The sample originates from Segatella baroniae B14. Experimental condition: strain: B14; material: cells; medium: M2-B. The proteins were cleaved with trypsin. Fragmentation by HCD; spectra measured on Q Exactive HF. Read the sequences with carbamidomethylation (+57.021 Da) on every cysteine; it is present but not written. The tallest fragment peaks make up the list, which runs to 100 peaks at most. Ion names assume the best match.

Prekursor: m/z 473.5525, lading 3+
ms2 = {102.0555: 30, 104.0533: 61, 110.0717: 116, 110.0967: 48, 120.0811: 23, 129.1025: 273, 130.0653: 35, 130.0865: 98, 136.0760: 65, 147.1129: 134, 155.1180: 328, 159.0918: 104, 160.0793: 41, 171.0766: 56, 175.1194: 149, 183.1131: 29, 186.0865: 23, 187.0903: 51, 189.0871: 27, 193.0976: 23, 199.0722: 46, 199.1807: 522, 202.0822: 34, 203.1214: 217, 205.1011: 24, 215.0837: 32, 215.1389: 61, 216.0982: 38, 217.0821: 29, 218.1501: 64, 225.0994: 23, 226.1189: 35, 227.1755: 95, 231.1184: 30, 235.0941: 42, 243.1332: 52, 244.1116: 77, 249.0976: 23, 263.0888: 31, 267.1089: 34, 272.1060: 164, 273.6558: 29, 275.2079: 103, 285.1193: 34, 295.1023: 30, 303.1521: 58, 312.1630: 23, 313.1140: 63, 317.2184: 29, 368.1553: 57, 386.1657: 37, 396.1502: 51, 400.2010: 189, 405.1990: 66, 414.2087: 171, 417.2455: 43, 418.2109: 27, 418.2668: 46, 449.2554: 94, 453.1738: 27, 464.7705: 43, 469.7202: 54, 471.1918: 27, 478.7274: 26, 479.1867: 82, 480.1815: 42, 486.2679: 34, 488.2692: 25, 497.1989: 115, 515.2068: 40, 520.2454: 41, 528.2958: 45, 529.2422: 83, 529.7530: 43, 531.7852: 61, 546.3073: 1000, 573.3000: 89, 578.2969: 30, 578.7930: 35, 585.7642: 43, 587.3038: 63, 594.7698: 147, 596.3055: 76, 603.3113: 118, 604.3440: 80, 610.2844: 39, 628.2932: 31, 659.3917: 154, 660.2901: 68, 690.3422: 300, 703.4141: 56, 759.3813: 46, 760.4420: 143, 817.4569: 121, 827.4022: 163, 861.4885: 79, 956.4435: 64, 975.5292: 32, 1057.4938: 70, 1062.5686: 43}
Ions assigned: y(1) at 175.1194 | y(3) at 417.2455 | y(5) at 603.3113 | y(6) at 690.3422 | y(7) at 827.4022 | y(7)²⁺ at 414.2087 | y(8) at 956.4435 | y(8)²⁺ at 478.7274 | y(9) at 1057.4938 | y(10)²⁺ at 594.7698 | y(11)²⁺ at 660.2901 | b(2) at 231.1184 | y(7)-H2O²⁺ at 405.1990 | y(8)-H2O²⁺ at 469.7202 | y(9)-H2O²⁺ at 520.2454 | y(10)-H2O²⁺ at 585.7642 | a(2) at 203.1214 | internal-TEH at 368.1553 | immonium E at 102.0555 | immonium M at 104.0533 | immonium H at 110.0717
Rank 1: VMMTEHSGELER - very high, 99%
Calculated monoisotopic mass: 1417.6330 Da
Precursor mass error: +1.9 ppm
Bonds covered: 9 of 11
Source protein: Putative Hemerythrin HHE cation binding domain subfamily protein (PBR_0956, D8DU00)
Species: Segatella baroniae
Order not fixed by the main ion series: G8-E9, L10-E11
Likely interfering peptide: KNVWTVAK, charge 2, m/z 473.28; its peaks: y(1) at 147.1129 | y(2) at 218.1501 | y(3) at 317.2184 | y(4) at 418.2668 | b(4) at 528.2958 | y(5) at 604.3440 | y(6) at 703.4141 | y(7) at 817.4569